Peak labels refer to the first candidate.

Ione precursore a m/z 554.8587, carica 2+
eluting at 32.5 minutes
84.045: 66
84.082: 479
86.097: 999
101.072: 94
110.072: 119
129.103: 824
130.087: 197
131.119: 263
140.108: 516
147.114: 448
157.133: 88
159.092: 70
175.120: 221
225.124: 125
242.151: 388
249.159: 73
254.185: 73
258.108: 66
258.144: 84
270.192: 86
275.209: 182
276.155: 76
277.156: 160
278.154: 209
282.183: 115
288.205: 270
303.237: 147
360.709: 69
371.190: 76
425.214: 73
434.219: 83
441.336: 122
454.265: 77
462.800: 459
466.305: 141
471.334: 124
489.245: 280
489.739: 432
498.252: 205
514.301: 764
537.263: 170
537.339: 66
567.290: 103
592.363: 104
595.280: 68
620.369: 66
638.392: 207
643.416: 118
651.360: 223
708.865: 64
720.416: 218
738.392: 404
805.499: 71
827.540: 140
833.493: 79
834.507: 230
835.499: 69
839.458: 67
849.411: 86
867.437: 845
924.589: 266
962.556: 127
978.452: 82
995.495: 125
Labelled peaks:
mz,ion
147.114,y1+
275.209,y2+
471.334,y4+
643.416,y6+
827.540,y7+
924.589,y8+
462.800,y8++
282.183,b2+
466.305,b3+
537.339,b4+
638.392,b5+
834.507,b7+
129.103,y1-H2O+
130.087,y1-NH3+
157.133,a1+
254.185,a2+
454.265,int(PK(+56.03)AT)
84.082,imm(K-NH3)
Assignment: K(+56.03)PK(+56.03)ATPVKK
Assignment confidence: 80%
Other possibilities: (+56.03)-KPK(+56.03)ATPVKK, probability 10%
The doubt is over which residue is modified.
Protein's organism: Homo sapiens

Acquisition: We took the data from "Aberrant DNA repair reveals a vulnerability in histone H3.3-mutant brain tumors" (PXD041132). The sample was obtained from Homo sapiens. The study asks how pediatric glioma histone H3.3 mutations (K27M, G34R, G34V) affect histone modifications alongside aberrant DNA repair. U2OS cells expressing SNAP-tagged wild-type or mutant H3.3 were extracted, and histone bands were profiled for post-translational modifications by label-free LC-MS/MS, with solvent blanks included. Recorded for this sample: strain: U2OS; material: cells (histone gel bands from total extract). Cleavage enzyme: trypsin. The instrument was Q Exactive HF, and the fragmentation method was HCD.